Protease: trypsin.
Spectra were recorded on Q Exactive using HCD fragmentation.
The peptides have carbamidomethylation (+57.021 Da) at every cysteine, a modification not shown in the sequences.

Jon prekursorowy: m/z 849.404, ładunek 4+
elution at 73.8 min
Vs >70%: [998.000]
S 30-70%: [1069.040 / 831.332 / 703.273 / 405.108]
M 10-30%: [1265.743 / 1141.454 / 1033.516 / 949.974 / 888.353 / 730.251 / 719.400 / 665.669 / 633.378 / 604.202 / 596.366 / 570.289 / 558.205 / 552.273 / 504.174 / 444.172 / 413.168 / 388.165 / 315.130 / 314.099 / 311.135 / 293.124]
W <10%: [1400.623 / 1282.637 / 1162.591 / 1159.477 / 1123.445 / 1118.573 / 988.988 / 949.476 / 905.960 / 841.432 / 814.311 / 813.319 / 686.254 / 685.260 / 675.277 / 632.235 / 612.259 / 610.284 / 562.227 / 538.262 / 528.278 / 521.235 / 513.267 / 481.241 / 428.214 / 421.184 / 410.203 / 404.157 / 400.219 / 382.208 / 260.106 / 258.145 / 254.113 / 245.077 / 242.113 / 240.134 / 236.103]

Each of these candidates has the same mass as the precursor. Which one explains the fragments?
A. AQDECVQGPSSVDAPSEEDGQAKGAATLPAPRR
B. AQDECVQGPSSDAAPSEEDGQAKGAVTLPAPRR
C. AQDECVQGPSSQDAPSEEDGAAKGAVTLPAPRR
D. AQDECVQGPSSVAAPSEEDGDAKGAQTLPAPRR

D - AQDECVQGPSSVAAPSEEDGDAKGAQTLPAPRR. The number of matched b and y ions is 11 for A, 10 for B, 10 for C and 21 for D.

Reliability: confident, 99%
Annotated peaks: 596.366 is y(5), 1265.743 is y(12), 633.378 is y(12)++, 719.400 is y(14)++, 841.432 is y(16)++, 905.960 is y(17)++, 949.476 is y(18)++, 998.000 is y(19)++, 665.669 is y(19)+++, 1033.516 is y(20)++, 1069.040 is y(21)++, 1118.573 is y(22)++, 1282.637 is y(26)++, 315.130 is b(3), 444.172 is b(4), 604.202 is b(5), 703.273 is b(6), 831.332 is b(7), 888.353 is b(8), 1159.477 is b(11), 1400.623 is b(14), 988.988 is y(19)-H2O++, 685.260 is b(6)-H2O, 686.254 is b(6)-NH3, 813.319 is b(7)-H2O, 814.311 is b(7)-NH3, 1141.454 is b(11)-H2O, 675.277 is a(6), 240.134 is internal AAP, 242.113 is internal GPS, 245.077 is internal DE, 258.145 is internal SVA, 260.106 is internal CV, 382.208 is internal VQGP, 388.165 is internal CVQ, 405.108 is internal DEC, 504.174 is internal DECV, 513.267 is internal PSSVAA, 558.205 is internal PSEED, 949.974 is y(18)++ isotope